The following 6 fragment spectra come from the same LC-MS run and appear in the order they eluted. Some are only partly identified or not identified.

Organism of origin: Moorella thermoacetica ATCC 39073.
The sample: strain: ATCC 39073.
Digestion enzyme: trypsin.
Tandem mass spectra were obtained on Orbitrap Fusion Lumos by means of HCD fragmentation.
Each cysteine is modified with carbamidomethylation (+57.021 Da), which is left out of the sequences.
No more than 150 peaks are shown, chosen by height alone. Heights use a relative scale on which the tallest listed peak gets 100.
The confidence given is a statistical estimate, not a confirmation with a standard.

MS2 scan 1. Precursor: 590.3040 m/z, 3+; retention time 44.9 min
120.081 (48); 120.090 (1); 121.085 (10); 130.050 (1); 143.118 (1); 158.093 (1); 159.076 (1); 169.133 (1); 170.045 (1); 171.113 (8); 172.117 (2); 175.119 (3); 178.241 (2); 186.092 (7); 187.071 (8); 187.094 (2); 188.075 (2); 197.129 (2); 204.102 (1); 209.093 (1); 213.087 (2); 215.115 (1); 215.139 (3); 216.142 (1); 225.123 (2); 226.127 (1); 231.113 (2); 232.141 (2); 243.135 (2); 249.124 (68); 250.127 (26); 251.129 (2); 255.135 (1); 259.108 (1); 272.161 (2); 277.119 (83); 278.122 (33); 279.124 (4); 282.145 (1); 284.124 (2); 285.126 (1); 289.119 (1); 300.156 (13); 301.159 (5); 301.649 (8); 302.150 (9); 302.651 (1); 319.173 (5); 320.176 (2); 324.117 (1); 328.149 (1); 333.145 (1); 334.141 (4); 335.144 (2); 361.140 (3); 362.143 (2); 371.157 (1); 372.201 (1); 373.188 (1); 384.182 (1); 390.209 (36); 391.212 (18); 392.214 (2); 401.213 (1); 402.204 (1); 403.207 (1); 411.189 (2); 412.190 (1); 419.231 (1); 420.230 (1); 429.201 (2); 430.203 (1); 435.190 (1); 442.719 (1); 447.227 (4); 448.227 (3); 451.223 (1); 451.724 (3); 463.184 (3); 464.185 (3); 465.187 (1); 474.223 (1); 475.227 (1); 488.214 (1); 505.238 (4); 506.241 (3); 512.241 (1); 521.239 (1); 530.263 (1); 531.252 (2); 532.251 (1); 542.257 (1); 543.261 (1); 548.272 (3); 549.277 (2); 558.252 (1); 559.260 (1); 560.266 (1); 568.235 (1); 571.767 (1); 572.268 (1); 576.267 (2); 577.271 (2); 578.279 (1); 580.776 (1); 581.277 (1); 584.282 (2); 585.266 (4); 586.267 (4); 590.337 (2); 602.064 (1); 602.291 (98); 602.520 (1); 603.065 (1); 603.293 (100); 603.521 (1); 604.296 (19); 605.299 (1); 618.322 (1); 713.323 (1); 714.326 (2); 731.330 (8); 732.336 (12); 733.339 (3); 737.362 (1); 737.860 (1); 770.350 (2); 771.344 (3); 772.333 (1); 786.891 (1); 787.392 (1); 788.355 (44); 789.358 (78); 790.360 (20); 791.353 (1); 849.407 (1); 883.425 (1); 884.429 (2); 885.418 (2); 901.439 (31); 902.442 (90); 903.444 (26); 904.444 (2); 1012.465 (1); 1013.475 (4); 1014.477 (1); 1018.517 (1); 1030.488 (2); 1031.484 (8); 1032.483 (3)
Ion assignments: 120.081 -> imm(F), 121.085 -> imm(F) iso1, 175.119 -> y1, 197.129 -> b2, 737.362 -> y13^2, 618.322 -> y5, 786.891 -> y14^2, 169.133 -> a2, 158.093 -> y1-NH3, 1018.517 -> y9, 737.860 -> y13^2 iso1, 787.392 -> y14^2 iso1
Best hit: VPVFNGHSEAINVETR
Certainty: good, 90%
Modifications: none
Mass error: -0.1 ppm
Explained intensity: 6%
Looks chimeric with: FELGEPDASGR/2 at m/z 589.28, with 232.141 -> y2, 277.119 -> b2, 319.173 -> y3, 390.209 -> y4, 447.227 -> b4, 505.238 -> y5, 576.267 -> b5, 602.291 -> y6, 731.330 -> y7, 788.355 -> y8, 901.439 -> y9, 1030.488 -> y10

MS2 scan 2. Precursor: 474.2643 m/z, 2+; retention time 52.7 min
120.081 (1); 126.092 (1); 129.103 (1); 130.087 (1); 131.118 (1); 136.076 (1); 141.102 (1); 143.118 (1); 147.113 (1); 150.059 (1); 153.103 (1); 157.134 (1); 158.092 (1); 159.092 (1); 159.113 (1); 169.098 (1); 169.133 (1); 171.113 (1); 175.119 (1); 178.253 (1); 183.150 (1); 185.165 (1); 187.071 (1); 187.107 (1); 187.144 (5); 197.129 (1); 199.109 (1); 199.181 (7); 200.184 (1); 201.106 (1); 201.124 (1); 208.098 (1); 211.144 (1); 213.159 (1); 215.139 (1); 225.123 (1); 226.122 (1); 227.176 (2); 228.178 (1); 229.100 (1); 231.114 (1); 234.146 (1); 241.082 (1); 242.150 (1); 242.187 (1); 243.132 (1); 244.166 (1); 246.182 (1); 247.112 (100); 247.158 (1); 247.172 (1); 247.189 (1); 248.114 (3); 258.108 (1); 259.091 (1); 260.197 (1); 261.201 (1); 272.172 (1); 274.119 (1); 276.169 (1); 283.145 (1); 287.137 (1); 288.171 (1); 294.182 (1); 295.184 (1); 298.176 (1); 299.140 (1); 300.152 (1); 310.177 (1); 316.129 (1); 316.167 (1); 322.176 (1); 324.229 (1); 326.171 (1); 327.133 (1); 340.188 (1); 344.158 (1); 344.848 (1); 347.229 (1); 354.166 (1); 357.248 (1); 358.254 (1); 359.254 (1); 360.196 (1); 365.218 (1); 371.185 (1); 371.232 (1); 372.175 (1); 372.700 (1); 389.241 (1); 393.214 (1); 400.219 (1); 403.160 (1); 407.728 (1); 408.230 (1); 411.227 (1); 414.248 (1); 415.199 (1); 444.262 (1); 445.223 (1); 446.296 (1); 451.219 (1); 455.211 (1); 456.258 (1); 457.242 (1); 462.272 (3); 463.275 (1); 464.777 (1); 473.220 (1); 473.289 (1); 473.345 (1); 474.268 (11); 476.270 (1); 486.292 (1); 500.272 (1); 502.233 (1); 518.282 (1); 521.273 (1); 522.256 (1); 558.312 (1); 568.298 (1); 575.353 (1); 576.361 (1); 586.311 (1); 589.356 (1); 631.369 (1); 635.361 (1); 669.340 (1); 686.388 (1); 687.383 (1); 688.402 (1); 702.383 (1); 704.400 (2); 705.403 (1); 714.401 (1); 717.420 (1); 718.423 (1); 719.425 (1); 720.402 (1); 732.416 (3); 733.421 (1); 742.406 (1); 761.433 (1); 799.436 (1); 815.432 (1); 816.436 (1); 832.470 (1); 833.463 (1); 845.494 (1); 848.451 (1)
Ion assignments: 147.113 -> y1, 215.139 -> y4-NH3^2, 129.103 -> y1-H2O, 130.087 -> y1-NH3, 848.451 -> y7, 169.098 -> b2-H2O, 761.433 -> y6, 347.229 -> y3, 159.092 -> imm(W), 234.146 -> y2, 159.113 -> a2, 502.233 -> b4, 446.296 -> y4, 558.312 -> y5-NH3, 187.107 -> b2, 372.700 -> y6-NH3^2, 288.171 -> y5^2
Best hit: VSWEVISK
Certainty: tentative, 60%
Looks chimeric with: LQELPAFK/2 at m/z 473.27, with 242.150 -> b2, 294.182 -> y2, 365.218 -> y3, 462.272 -> y4, 575.353 -> y5, 704.400 -> y6, 799.436 -> b7

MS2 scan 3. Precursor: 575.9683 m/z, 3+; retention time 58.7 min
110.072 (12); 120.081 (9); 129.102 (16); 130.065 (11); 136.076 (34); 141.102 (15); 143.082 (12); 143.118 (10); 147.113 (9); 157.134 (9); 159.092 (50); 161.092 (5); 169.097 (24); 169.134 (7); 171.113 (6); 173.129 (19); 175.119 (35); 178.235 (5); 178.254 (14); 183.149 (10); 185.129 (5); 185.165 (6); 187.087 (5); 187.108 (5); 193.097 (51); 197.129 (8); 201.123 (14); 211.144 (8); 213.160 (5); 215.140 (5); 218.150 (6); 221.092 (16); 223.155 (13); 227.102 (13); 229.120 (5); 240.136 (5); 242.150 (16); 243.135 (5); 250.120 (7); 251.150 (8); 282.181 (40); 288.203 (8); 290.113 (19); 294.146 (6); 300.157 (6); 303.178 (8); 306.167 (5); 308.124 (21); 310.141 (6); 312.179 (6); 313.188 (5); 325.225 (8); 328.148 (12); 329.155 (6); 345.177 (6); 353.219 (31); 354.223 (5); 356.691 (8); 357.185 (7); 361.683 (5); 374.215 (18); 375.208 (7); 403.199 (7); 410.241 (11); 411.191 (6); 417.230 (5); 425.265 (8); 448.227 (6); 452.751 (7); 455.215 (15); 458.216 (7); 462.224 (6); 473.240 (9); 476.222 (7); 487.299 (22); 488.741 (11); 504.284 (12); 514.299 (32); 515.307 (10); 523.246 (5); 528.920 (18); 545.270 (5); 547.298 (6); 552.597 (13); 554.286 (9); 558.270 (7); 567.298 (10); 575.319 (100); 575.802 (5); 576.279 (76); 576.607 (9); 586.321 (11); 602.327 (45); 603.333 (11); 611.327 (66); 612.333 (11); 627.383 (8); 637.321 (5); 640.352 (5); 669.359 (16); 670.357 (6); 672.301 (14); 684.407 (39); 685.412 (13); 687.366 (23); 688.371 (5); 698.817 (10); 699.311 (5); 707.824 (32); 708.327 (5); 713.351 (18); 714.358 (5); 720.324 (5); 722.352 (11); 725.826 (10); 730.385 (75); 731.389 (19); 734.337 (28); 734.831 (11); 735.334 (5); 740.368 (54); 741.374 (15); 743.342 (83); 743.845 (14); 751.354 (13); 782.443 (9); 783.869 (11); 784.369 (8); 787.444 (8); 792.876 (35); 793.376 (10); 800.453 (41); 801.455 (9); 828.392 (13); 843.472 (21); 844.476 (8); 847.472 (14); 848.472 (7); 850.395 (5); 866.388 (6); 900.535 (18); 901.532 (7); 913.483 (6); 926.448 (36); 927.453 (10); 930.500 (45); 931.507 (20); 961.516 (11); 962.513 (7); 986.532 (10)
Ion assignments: 611.327 -> y5, 740.368 -> y6, 159.092 -> imm(W), 800.453 -> b8, 926.448 -> y7, 175.119 -> y1, 514.299 -> int(LTLW), 169.097 -> b2-NH3, 687.366 -> b7, 669.359 -> b7-H2O, 455.215 -> y7-NH3^2, 741.374 -> y6 iso1, 110.072 -> imm(H), 612.333 -> y5 iso1, 586.321 -> b6, 722.352 -> y6-H2O, 515.307 -> int(LTLW) iso1, 927.453 -> y7 iso1, 986.532 -> b9, 782.443 -> b8-H2O, 801.455 -> b8 iso1, 473.240 -> b5, 425.265 -> y3, 312.179 -> y2, 300.157 -> int(ADL), 670.357 -> b7-H2O iso1, 306.167 -> y5^2, 688.371 -> b7 iso1, 361.683 -> y6-H2O^2
Best hit: KGTADLTLWEGEIHR
Certainty: firm, 99%
Modifications: none
Mass error: -0.9 ppm
Explained intensity: 24%
Looks chimeric with: GYSLQDLAQR/2 at m/z 575.80, with 221.092 -> b2, 303.178 -> y2, 308.124 -> b3, 374.215 -> y3, 487.299 -> y4, 602.327 -> y5, 730.385 -> y6, 843.472 -> y7, 930.500 -> y8

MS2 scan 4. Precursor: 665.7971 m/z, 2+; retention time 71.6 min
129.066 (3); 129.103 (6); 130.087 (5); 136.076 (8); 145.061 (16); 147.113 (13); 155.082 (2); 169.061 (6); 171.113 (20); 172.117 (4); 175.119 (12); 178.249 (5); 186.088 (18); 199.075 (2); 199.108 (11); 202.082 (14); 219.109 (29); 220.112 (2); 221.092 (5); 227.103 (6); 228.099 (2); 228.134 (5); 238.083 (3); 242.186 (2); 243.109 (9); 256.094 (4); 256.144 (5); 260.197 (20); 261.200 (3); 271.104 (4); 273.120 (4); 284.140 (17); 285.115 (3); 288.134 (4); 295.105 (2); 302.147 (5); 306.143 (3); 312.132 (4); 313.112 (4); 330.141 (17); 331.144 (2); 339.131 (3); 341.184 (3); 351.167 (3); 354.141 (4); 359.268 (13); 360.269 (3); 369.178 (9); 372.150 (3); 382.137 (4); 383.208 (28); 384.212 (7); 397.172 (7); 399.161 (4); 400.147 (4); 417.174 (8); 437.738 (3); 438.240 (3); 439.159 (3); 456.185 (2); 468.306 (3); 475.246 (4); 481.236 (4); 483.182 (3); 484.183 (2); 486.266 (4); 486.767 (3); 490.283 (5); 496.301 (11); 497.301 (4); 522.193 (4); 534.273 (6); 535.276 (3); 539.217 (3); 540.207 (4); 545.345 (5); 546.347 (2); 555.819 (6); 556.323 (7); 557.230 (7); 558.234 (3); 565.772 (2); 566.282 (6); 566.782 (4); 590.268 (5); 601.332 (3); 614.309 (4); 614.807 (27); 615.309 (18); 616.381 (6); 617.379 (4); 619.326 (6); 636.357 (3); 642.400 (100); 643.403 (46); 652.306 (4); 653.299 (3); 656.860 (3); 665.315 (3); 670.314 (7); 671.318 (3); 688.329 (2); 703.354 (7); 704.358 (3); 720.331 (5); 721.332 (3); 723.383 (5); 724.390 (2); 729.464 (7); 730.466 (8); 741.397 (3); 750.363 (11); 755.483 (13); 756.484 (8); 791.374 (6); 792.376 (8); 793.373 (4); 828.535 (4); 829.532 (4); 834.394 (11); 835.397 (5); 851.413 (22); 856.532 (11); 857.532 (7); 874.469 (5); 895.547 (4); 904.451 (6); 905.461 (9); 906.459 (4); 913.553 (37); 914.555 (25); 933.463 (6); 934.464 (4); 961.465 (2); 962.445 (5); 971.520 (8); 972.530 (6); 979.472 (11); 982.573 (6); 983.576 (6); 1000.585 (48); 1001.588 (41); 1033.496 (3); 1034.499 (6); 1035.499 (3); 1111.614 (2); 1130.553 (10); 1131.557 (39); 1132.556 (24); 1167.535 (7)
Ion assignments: 851.413 -> y7, 175.119 -> y1, 834.394 -> y7-NH3, 979.472 -> y8, 750.363 -> y6, 136.076 -> imm(Y), 1167.535 -> y10, 619.326 -> y5, 835.397 -> y7-NH3 iso1, 490.283 -> y4, 221.092 -> b2, 962.445 -> y8-NH3, 481.236 -> y8-H2O^2, 961.465 -> y8-H2O
Best hit: YGMQTMEMALR
Certainty: good, 90%
Modifications: none
Mass error: -6.2 ppm
Explained intensity: 9%
Looks chimeric with: SGGQSGTIPWVLK/2 at m/z 665.36, with 145.061 -> b2, 147.113 -> y1, 202.082 -> b3, 260.197 -> y2, 330.141 -> b4, 359.268 -> y3, 417.174 -> b5, 545.345 -> y4, 642.400 -> y5, 688.329 -> b8, 755.483 -> y6, 856.532 -> y7, 913.553 -> y8, 1000.585 -> y9

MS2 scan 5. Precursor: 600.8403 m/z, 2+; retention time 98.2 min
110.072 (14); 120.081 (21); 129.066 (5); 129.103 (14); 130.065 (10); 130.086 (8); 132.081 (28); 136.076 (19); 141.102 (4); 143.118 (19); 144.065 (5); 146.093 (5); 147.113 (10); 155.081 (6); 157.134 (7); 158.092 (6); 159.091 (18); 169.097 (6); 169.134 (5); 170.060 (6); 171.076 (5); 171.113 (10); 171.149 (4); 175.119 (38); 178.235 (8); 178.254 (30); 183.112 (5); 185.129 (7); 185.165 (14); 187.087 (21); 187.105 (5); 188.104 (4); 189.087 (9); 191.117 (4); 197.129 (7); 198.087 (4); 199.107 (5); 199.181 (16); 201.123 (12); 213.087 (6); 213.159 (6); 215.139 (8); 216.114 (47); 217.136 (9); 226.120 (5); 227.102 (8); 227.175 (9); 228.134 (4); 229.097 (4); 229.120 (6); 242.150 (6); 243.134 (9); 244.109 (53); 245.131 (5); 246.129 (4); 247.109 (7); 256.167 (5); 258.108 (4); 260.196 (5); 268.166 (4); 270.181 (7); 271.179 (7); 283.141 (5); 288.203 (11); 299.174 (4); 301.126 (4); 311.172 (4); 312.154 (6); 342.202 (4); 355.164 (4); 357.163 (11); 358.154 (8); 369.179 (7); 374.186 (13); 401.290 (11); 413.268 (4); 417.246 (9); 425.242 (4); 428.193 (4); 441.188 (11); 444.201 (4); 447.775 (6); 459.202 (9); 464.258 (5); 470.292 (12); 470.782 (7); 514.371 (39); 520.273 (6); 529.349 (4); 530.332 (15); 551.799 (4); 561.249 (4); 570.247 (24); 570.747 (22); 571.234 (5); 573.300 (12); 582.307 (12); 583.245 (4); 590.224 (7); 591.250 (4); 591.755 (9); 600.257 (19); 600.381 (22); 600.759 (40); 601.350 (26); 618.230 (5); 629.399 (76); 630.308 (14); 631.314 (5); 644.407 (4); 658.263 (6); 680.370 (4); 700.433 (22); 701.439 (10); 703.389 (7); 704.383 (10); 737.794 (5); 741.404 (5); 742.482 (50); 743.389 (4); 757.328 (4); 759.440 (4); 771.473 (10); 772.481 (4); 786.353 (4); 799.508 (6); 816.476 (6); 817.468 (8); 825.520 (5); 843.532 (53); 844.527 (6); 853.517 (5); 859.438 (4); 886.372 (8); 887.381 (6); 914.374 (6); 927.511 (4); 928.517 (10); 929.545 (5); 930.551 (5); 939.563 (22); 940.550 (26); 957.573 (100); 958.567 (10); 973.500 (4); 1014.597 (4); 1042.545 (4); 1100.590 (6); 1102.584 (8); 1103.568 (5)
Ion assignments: 957.573 -> y8, 629.399 -> y5, 843.532 -> y7, 244.109 -> b2, 742.482 -> y6, 216.114 -> a2, 514.371 -> y4, 175.119 -> y1, 940.550 -> y8-NH3, 939.563 -> y8-H2O, 159.091 -> imm(W), 199.181 -> int(LL-CO), 201.123 -> int(ID-CO), 470.292 -> y8-H2O^2, 441.188 -> b4-H2O, 401.290 -> y3, 288.203 -> y2, 227.175 -> int(LL), 459.202 -> b4, 215.139 -> int(TI), 358.154 -> b3, 271.179 -> y2-NH3, 197.129 -> int(TI-H2O), 470.782 -> y8-NH3^2, 229.120 -> int(ID), 158.092 -> y1-NH3, 825.520 -> y7-H2O, 342.202 -> int(IDL), 413.268 -> y7-H2O^2
Best hit: GWNTIDLLIR
Certainty: firm, 99%
Modifications: none
Mass error: -0.2 ppm
Explained intensity: 40%

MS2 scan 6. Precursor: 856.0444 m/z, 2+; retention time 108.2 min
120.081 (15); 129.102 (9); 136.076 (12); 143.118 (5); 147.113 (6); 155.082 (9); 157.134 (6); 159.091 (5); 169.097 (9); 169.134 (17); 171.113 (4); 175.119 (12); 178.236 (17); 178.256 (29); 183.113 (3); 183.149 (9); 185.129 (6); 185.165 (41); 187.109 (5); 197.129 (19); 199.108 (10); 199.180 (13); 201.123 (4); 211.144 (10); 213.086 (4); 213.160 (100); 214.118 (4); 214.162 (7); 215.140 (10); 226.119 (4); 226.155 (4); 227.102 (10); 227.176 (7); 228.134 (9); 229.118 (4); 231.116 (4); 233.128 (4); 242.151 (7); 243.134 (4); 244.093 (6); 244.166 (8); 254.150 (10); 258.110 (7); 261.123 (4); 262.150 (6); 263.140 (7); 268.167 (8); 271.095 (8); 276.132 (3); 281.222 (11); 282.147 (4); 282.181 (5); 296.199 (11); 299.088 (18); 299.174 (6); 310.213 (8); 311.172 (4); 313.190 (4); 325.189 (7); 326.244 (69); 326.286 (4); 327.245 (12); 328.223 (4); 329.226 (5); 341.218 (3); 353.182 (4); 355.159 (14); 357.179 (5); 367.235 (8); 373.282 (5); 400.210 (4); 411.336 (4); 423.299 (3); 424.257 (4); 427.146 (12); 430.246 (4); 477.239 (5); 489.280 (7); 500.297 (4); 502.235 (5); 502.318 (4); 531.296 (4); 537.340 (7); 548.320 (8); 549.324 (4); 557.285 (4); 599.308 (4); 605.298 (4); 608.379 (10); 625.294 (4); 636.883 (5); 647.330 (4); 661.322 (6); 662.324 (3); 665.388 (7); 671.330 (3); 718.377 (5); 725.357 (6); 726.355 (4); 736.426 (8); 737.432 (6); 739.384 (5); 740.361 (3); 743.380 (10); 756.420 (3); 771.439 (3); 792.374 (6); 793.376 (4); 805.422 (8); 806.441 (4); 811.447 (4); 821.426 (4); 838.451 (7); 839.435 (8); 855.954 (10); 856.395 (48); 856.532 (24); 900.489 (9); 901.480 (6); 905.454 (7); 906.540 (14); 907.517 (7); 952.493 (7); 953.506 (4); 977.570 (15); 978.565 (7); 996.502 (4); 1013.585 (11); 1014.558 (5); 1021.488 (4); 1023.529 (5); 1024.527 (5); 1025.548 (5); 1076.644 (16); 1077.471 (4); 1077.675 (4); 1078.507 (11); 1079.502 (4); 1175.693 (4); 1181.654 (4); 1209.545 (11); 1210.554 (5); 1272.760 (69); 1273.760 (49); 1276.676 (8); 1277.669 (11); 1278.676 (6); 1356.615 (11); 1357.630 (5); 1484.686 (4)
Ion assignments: 213.160 -> b2, 326.244 -> b3, 1272.760 -> y12, 1273.760 -> y12 iso1, 185.165 -> a2, 1076.644 -> y10, 977.570 -> y9, 906.540 -> y8, 136.076 -> imm(Y), 327.245 -> b3 iso1, 296.199 -> int(PVV), 228.134 -> int(VAG), 129.102 -> y1-H2O, 367.235 -> int(PVVA), 736.426 -> y6, 310.213 -> int(LPV), 242.151 -> int(AGL), 665.388 -> y5, 537.340 -> int(PVVAGL), 214.162 -> b2 iso1, 147.113 -> y1, 737.432 -> y6 iso1, 373.282 -> y3, 636.883 -> y12^2, 313.190 -> int(AGLA), 1175.693 -> y11, 502.318 -> y4, 424.257 -> int(PVVAG), 341.218 -> int(VAGL), 423.299 -> int(VLLP)
Best hit: LVLLPVVAGLAYELLK
Certainty: firm, 99%
Modifications: none
Mass error: +2.8 ppm
Explained intensity: 38%